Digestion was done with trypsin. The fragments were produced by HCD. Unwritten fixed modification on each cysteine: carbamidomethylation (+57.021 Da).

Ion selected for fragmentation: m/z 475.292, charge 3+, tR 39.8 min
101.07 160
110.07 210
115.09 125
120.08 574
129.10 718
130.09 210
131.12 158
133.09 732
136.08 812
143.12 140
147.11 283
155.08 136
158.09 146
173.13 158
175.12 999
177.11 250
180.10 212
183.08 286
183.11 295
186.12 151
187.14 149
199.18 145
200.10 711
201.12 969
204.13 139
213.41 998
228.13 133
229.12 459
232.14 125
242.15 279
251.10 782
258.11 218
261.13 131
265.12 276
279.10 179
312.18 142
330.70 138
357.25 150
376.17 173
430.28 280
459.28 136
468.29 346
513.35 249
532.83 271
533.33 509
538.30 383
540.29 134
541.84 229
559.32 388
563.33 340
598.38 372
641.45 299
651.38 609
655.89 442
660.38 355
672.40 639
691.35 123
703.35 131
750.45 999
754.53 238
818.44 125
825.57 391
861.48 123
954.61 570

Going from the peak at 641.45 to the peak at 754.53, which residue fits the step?
The difference is 113.08, which corresponds to leucine or isoleucine (L/I), residue mass 113.08.

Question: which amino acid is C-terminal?
Lysine, symbol K.

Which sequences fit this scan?
LDIQEALKRPIK
Estimated confidence: 99%

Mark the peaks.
[(101.07, "immonium Q"), (129.10, "y1-H2O"), (130.09, "y1-NH3"), (147.11, "y1"), (201.12, "a2"), (229.12, "b2"), (357.25, "y3"), (513.35, "y4"), (532.83, "y9-H2O^2"), (533.33, "y9-NH3^2"), (541.84, "y9^2"), (598.38, "y10^2"), (641.45, "y5"), (655.89, "y11^2"), (754.53, "y6"), (825.57, "y7"), (954.61, "y8")]

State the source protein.
SWI/SNF-related matrix-associated actin-dependent regulator of chromatin subfamily D member 1 (SMARCD1, Q96GM5, Homo sapiens), residues 166 to 177 (not unique: other genes encoding it, 1).

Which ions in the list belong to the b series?
b2.

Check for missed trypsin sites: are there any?
1, namely after K8.